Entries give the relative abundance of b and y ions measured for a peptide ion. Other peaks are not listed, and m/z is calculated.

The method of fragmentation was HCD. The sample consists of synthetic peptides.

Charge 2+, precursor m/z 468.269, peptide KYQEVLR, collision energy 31
(175.1190 150) = y1+
(275.1370 50) = b4++
(288.2030 50) = y2+
(292.1656 60) = b2+
(387.2714 110) = y3+
(404.2216 10) = y6++
(420.2242 20) = b3+
(516.3140 220) = y4+
(644.3726 760) = y5+
(648.3351 20) = b5+
(761.4192 10) = b6+
(807.4359 1000) = y6+

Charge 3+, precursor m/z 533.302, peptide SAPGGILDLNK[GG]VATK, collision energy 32
(147.1128 440) = y1+
(159.0764 540) = b2+
(248.1605 590) = y2+
(319.1976 720) = y3+
(330.7056 50) = y5++
(387.7271 100) = y6++
(418.2660 870) = y4+
(444.2691 260) = y7++
(501.7826 40) = y8++
(558.3246 130) = y9++
(614.8666 110) = y10++
(643.3774 100) = y11++
(660.4039 640) = y5+
(671.8881 120) = y12++
(720.4145 1000) = y13++
(774.4468 860) = y6+
(887.5309 340) = y7+
(1002.5579 720) = y8+
(1115.6418 500) = y9+
(1228.7260 30) = y10+
(1285.7474 40) = y11+
(1342.7689 110) = y12+

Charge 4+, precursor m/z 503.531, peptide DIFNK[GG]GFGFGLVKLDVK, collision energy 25
(147.1128 50) = y1+
(229.1183 210) = b2+
(246.1812 410) = y2+
(351.2314 20) = y6++
(366.6874 30) = b5++
(376.1867 20) = b3+
(395.1981 20) = b6++
(408.2447 20) = y11+++
(436.2842 40) = y8++
(490.2296 20) = b4+
(507.9644 60) = y13+++
(509.8184 30) = y9++
(538.3292 280) = y10++
(545.9788 100) = y14+++
(589.3139 140) = b15+++
(595.0016 1000) = y15+++
(602.3872 20) = y5+
(611.8633 170) = y11++
(632.6962 20) = y16+++
(640.3741 430) = y12++
(701.4556 30) = y6+
(732.3675 20) = b5+
(761.4431 90) = y13++
(769.4117 280) = b13++
(789.3890 20) = b6+
(818.4645 30) = y14++
(871.5612 40) = y8+

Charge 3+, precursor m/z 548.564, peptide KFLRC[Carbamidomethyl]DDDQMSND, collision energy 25
(134.0448 240) = y1+
(248.0877 230) = y2+
(335.1198 90) = y3+
(468.2238 40) = b7++
(525.7373 140) = b8++
(589.7666 1000) = b9++
(655.2868 840) = b10++
(698.8029 430) = b11++
(755.8243 240) = b12++
(935.4404 10) = b7+
(1050.4673 20) = b8+
(1178.5259 10) = b9+

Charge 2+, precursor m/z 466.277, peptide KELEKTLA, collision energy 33
(203.1390 948) = y2+
(258.1448 843) = b2+
(304.1867 53) = y3+
(365.2107 263) = b6++
(371.2289 843) = b3+
(421.7527 579) = b7++
(432.2816 737) = y4+
(500.2715 843) = b4+
(561.3243 421) = y5+
(628.3665 1000) = b5+
(674.4083 790) = y6+
(729.4141 579) = b6+
(803.4509 684) = y7+

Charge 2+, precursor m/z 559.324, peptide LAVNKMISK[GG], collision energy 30
(185.1284 850) = b2+
(261.1557 750) = y1+
(284.1969 80) = b3+
(348.1878 1000) = y2+
(398.2398 100) = b4+
(461.2718 150) = y3+
(467.2629 290) = y7++
(526.3348 100) = b5+
(592.3123 130) = y4+
(657.3752 420) = b6+
(720.4073 290) = y5+
(770.4593 420) = b7+
(834.4502 760) = y6+
(857.4913 240) = b8+
(933.5186 880) = y7+
(1004.5557 340) = y8+

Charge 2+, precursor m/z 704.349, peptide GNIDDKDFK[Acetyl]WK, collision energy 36
(147.1128 300) = y1+
(172.0717 1000) = b2+
(285.1557 80) = b3+
(333.1921 580) = y2+
(400.1827 40) = b4+
(447.2476 90) = y6++
(503.2976 420) = y3+
(504.7611 170) = y7++
(515.2096 40) = b5+
(562.2745 220) = y8++
(618.8166 100) = y9++
(643.3046 30) = b6+
(650.3661 430) = y4+
(675.8381 30) = y10++
(758.3315 140) = b7+
(765.3930 450) = y5+
(893.4880 220) = y6+
(905.4000 100) = b8+
(1008.5149 240) = y7+
(1075.5055 70) = b9+
(1123.5419 420) = y8+
(1236.6259 70) = y9+

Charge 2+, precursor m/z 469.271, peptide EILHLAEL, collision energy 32
(132.1019 1000) = y1+
(243.1339 630) = b2+
(493.2769 217) = b4+
(582.3246 87) = y5+
(606.3610 163) = b5+
(677.3981 217) = b6+
(695.4086 65) = y6+
(806.4407 152) = b7+

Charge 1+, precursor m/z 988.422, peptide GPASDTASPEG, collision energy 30
(226.1186 290) = b3+
(302.1347 990) = y3+
(313.1506 320) = b4+
(389.1667 410) = y4+
(428.1776 320) = b5+
(600.2624 430) = b7+
(687.2944 1000) = b8+

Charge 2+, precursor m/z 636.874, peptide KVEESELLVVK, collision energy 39
(147.1128 1000) = y1+
(228.1707 303) = b2+
(246.1812 879) = y2+
(345.2496 394) = y3+
(357.2133 121) = b3+
(458.3337 273) = y4+
(486.2558 91) = b4+
(571.4178 121) = y5+
(573.2878 91) = b5+
(700.4603 30) = y6+
(702.3304 424) = b6+
(815.4146 606) = b7+
(916.5350 61) = y8+
(928.4986 394) = b8+
(1027.5670 121) = b9+
(1045.5775 182) = y9+
(1144.6460 91) = y10+

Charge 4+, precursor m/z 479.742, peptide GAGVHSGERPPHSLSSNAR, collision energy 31
(129.0659 200) = b2+
(175.1190 100) = y1+
(186.0873 120) = b3+
(246.1561 40) = y2+
(267.6352 20) = y5++
(285.1557 20) = b4+
(360.1990 100) = y3+
(367.6932 20) = y7++
(394.8636 140) = b12+++
(422.2146 50) = b5+
(423.8743 160) = b13+++
(426.2096 50) = b9++
(436.2227 50) = y8++
(447.2310 220) = y4+
(469.9078 20) = y13+++
(474.7359 90) = b10++
(490.5797 20) = b15+++
(498.9185 60) = y14+++
(523.2623 140) = b11++
(533.2755 90) = y10++
(534.2631 1000) = y5+
(544.6047 860) = y15+++
(577.6276 20) = y16+++
(591.7917 220) = b12++
(596.6347 410) = y17+++
(611.3260 20) = y11++
(620.3137 40) = y18+++
(635.3078 130) = b13++
(647.3471 200) = y6+
(675.8473 20) = y12++
(704.3580 260) = y13++
(734.3792 170) = y7+
(747.8740 610) = y14++
(816.4035 80) = y15++
(871.4219 20) = b18++
(1065.5436 20) = y10+

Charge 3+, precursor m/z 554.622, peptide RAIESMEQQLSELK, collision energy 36
(147.1128 310) = y1+
(260.1969 440) = y2+
(341.2296 170) = b3+
(389.2395 70) = y3+
(409.1973 20) = b7++
(470.2722 400) = b4+
(476.2715 480) = y4+
(537.2559 30) = b9++
(557.3042 1000) = b5+
(589.3555 380) = y5+
(688.3447 750) = b6+
(717.4141 180) = y6+
(817.3873 490) = b7+
(845.4727 120) = y7+
(945.4459 140) = b8+
(974.5153 40) = y8+
(1073.5044 70) = b9+